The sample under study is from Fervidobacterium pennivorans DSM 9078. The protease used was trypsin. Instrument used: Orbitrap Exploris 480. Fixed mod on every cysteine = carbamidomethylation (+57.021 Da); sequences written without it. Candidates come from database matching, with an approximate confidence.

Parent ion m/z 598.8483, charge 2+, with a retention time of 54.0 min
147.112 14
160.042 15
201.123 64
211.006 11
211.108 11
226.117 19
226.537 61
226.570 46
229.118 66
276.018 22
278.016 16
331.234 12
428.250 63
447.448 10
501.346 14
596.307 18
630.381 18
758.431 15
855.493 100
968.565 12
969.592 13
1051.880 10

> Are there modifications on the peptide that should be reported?
The answer is no.

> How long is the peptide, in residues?
11 residues long.

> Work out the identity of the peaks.
ion	m/z
y1	147.112
a2	201.123
b2-H2O	211.108
internal PQ	226.117
b2	229.118
y3	331.234
y8 2+	428.250
internal PQEGIA	596.307
y6	630.381
y8	855.493

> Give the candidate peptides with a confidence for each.
EVLPQEGIAIK
Confidence in the match: high, 99%

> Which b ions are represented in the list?
b2.

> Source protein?
Glycoside hydrolase family 13 (Ferpe_1722, H9UE35), residues 417 to 427.